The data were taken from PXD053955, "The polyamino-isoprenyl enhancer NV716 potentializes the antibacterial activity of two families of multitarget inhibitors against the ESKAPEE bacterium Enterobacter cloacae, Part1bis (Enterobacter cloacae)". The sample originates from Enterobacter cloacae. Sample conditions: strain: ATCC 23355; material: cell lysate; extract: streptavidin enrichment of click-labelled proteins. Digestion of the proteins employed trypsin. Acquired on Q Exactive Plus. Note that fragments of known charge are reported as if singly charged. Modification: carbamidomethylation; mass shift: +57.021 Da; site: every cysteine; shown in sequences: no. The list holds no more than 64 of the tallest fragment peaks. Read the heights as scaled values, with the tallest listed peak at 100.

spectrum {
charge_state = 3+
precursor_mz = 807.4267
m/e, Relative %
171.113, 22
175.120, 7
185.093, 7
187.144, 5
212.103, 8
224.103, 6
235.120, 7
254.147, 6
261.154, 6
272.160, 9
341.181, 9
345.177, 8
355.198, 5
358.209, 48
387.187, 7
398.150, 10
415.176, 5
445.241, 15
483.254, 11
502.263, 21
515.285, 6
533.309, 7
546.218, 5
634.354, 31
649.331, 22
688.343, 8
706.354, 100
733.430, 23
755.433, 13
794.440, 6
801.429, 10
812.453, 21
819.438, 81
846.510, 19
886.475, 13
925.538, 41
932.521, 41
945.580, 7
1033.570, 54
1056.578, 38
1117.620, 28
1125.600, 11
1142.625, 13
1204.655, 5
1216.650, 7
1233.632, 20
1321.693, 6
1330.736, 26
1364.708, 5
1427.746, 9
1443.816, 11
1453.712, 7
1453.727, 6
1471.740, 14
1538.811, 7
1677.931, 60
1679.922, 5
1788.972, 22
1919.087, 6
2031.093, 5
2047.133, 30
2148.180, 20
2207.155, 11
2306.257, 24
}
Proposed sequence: AVTDKPSLLMCK(carb)TIIGFGSPNK, probability 90%
Modifications: carbamylation on K12
Theoretical neutral mass: 2419.2603 Da
Precursor error: -0.9 ppm
Explained intensity: 55%
Bond coverage: 16 of 21
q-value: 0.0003
Observed mass: 2419.258 Da
Order taken from the database: A1-V2, P6-L8, C11-K12, N21-K22
Ions assigned: 261.154: y2 +NK; 358.209: y3 +P; 445.241: y4 +S; 502.263: y5 +G; 649.331: y6 +F; 706.354: y7 +G; 819.438: y8 +I; 932.521: y9 +I; 1033.570: y10 +T; 1364.708: y12 +CK(carb); 171.113: b2 +AV; 272.160: b3 +T; 387.187: b4 +D; 515.285: b5 +K; 812.453: b8 +PSL; 925.538: b9 +L; 1056.578: b10 +M; 801.429: b14^2+; 886.475: b16^2+ +IG; 341.181: y3-17; 688.343: y7-18; 254.147: b3-18; 794.440: b8-18; 1471.740: b13-17; 185.093: internal PS; 212.103: internal PN; 345.177: internal TDK